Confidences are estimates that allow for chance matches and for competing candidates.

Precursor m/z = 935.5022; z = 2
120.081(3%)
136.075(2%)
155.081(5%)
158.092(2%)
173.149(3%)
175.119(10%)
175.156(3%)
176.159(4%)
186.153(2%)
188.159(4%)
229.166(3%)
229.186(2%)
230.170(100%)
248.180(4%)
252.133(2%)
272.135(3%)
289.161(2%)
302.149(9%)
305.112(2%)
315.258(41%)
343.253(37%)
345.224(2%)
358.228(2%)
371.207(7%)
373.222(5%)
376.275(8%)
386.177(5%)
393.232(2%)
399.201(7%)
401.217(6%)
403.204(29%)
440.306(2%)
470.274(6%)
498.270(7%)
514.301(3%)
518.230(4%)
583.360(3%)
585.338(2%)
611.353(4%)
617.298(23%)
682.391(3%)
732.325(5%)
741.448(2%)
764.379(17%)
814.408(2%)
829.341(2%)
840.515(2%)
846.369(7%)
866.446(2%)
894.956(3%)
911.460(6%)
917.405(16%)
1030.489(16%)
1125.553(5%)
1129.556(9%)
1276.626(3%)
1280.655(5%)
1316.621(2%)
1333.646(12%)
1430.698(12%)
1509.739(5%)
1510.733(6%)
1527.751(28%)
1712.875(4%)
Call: [TMT6plex]-IPPGFVLANDVDNNR
Est. probability: 0.99
Competing matches: none
Modified residues: a TMT 6/10/11-plex tag on the N-terminus
Molecular formula: C80[13C]4H133N22[15N]O25
Theoretical neutral mass: 1868.9948 Da
Precursor mass error: -2.6 ppm
Source protein: tRNA (cytosine(34)-C(5))-methyltransferase (Nsun2, Q9W4M9)
Residues: 207-221
Neutral mass: 1868.990 Da
Order taken from the database: none
Peak annotations: 120.081 = Imm-F; 155.081 = internal PG; 158.092 = y1-17; 175.119 = y1; 230.170 = intact tag; 252.133 = internal PPG; 272.135 = y2-17; 289.161 = y2; 302.149 = internal PGF; 315.258 = a1; 343.253 = b1; 386.177 = y3-17; 399.201 = internal PPGF; 401.217 = internal PGFV; 403.204 = y3; 440.306 = b2; 498.270 = internal PPGFV; 514.301 = internal PGFVL; 518.230 = y4; 585.338 = internal PGFVLA; 611.353 = internal PPGFVL; 617.298 = y5; 732.325 = y6; 741.448 = b5; 764.379 = y14^2; 829.341 = y7-17; 840.515 = b6; 846.369 = y7; 917.405 = y8; 1030.489 = y9; 1129.556 = y10; 1276.626 = y11; 1316.621 = y12-17; 1333.646 = y12; 1430.698 = y13; 1509.739 = y14-18; 1510.733 = y14-17; 1527.751 = y14

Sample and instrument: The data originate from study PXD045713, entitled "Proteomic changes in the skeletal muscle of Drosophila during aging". Biological source: Drosophila melanogaster. Recorded for this sample: run type: fraction series; strain: w1118; material: thorax (skeletal muscle), male; mixed conditions: age 1 week and 8 weeks; fraction: 2. The digestion used trypsin. How were the spectra acquired? On Orbitrap Fusion, using HCD.